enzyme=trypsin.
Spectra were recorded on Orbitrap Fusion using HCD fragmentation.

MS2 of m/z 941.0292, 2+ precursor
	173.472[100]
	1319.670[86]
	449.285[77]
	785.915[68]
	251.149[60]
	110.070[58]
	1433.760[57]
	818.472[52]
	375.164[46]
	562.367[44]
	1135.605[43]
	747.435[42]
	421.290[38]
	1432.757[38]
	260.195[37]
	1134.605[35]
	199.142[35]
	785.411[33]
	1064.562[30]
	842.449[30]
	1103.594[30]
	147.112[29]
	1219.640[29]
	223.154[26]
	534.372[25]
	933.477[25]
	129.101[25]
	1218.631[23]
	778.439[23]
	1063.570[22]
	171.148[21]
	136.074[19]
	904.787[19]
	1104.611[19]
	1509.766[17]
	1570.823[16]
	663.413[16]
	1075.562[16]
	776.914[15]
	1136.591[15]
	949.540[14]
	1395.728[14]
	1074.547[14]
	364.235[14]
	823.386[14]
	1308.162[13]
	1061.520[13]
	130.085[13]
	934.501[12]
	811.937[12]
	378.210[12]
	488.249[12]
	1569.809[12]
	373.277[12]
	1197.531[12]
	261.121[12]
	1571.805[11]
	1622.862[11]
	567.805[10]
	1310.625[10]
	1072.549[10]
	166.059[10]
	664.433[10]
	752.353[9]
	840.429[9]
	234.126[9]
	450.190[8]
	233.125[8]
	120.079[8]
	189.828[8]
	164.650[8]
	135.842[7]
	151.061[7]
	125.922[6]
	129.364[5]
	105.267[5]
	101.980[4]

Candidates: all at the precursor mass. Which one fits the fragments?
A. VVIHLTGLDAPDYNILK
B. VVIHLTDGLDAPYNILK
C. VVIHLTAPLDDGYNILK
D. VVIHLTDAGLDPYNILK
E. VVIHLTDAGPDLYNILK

Selected: B, VVIHLTDGLDAPYNILK.

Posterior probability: 0.99
Assignments:
147.112 → y1
260.195 → y2
373.277 → y3
747.435 → y6
818.472 → y7
1103.594 → y10
1218.631 → y11
1319.670 → y12
1432.757 → y13
1569.809 → y14
785.411 → y14(2+)
199.142 → b2
449.285 → b4
562.367 → b5
663.413 → b6
778.439 → b7
1063.570 → b10
1134.605 → b11
567.805 → b11(2+)
129.101 → y1-H2O
130.085 → y1-NH3
171.148 → a2
421.290 → a4
534.372 → a5
223.154 → internal-IH-CO
233.125 → internal-PY-CO
251.149 → internal-IH
261.121 → internal-PY
375.164 → internal-PYN
488.249 → internal-PYNI
110.070 → imm H
136.074 → imm Y
1135.605 → b11 isotope
1219.640 → y11 isotope
1433.760 → y13 isotope
1570.823 → y14 isotope